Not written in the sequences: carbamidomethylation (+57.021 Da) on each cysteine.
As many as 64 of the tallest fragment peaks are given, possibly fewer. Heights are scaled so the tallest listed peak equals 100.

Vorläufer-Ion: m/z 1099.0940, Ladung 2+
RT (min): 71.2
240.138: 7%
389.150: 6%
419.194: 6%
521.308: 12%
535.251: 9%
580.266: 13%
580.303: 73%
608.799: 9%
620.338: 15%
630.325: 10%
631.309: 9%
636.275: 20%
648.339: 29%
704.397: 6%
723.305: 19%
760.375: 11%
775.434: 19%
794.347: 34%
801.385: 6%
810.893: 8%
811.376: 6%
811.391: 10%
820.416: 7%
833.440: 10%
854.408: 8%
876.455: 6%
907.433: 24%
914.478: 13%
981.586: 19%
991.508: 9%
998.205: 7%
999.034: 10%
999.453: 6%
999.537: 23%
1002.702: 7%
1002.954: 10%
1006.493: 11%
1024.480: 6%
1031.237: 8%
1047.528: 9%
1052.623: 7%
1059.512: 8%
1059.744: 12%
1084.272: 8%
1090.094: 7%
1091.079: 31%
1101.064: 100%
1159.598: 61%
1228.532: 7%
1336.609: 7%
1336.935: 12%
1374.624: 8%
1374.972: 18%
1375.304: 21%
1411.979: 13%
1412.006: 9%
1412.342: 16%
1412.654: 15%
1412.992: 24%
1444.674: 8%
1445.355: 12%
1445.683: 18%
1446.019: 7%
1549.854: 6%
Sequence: SLGINYPNQASAPHLILGGFK
Estimated probability: 85%
Other possibilities: none close
Modifications: none
Theoretical neutral mass: 2196.1691 Da
Precursor error: +2.0 ppm
Cleavages seen: 5 of 20
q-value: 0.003
Observed mass: 2196.173 Da
Peptide ends: one end was not made by the enzyme
Order not shown by the fragments: S1-L2, G3-Y6, P7-S11, P13-I16, L17-K21
Explained peaks:
240.138: 7% (b3-H2O)
389.150: 6% (none)
419.194: 6% (none)
521.308: 12% (y5)
535.251: 9% (none)
580.266: 13% (none)
580.303: 73% (none)
608.799: 9% (none)
620.338: 15% (a6)
630.325: 10% (b6-H2O)
631.309: 9% (b6-NH3)
636.275: 20% (none)
648.339: 29% (b6)
704.397: 6% (none)
723.305: 19% (none)
760.375: 11% (none)
775.434: 19% (y15^2)
794.347: 34% (none)
801.385: 6% (none)
810.893: 8% (none)
811.376: 6% (none)
811.391: 10% (none)
820.416: 7% (none)
833.440: 10% (none)
854.408: 8% (none)
876.455: 6% (none)
907.433: 24% (none)
914.478: 13% (none)
981.586: 19% (y9)
991.508: 9% (none)
998.205: 7% (none)
999.034: 10% (y19^2)
999.453: 6% (none)
999.537: 23% (y19^2 13C)
1002.702: 7% (none)
1002.954: 10% (none)
1006.493: 11% (none)
1024.480: 6% (none)
1031.237: 8% (none)
1047.528: 9% (none)
1052.623: 7% (y10)
1059.512: 8% (none)
1059.744: 12% (none)
1084.272: 8% (none)
1090.094: 7% (parent-H2O^2)
1091.079: 31% (none)
1101.064: 100% (none)
1159.598: 61% (none)
1228.532: 7% (none)
1336.609: 7% (none)
1336.935: 12% (none)
1374.624: 8% (none)
1374.972: 18% (none)
1375.304: 21% (none)
1411.979: 13% (none)
1412.006: 9% (none)
1412.342: 16% (none)
1412.654: 15% (none)
1412.992: 24% (none)
1444.674: 8% (none)
1445.355: 12% (none)
1445.683: 18% (none)
1446.019: 7% (none)
1549.854: 6% (y15)

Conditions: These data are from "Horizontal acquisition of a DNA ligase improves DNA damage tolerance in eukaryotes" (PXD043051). The sample derives from Adineta vaga. Sample details: material: whole animal soluble protein extract. The digesting enzyme was trypsin. Mass spectrometer: timsTOF Pro.